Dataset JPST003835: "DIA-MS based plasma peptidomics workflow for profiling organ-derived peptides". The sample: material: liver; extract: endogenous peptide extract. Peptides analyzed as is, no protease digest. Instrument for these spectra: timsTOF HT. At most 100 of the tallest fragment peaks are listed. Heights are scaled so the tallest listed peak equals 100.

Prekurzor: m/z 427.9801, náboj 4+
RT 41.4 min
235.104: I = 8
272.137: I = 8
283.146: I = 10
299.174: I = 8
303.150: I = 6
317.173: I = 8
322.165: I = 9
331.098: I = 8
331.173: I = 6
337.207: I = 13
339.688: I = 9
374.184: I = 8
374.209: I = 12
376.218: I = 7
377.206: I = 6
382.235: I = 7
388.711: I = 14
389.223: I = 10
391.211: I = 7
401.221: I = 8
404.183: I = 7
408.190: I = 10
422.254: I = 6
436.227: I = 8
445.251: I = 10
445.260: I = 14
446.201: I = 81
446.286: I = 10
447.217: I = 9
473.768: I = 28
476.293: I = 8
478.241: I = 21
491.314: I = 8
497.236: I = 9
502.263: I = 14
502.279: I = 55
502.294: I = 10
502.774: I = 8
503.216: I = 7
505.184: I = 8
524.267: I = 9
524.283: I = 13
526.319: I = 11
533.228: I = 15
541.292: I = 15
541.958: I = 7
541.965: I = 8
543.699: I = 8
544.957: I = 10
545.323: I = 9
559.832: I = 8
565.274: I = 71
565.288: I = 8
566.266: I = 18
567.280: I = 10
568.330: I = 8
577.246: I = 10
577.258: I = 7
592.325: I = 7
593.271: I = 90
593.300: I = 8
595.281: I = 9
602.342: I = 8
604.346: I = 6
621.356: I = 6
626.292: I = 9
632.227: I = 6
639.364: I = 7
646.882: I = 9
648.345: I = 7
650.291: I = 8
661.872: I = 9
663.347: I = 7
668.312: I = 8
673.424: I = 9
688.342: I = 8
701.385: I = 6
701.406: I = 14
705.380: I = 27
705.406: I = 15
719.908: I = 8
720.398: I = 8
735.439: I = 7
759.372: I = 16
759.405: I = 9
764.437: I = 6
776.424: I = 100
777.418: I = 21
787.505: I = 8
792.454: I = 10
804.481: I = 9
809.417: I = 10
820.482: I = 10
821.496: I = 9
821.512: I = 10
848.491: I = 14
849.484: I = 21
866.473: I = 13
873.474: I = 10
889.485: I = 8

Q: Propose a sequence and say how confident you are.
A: SSRDFLGGLAFRVFH (confidence 99%)

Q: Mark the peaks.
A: [(303.150, "y2"), (705.380, "y5"), (776.424, "y6"), (445.260, "y7^2+"), (473.768, "y8^2+"), (502.279, "y9^2+"), (541.292, "y14^3+"), (331.173, "b3"), (446.201, "b4"), (593.271, "b5"), (777.418, "b14^2+"), (688.342, "b6-H2O"), (565.274, "a5"), (299.174, "GGLA internal"), (389.223, "GLAF internal")]

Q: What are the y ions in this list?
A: y2, y5, y6, y7, y8, y9 and y14.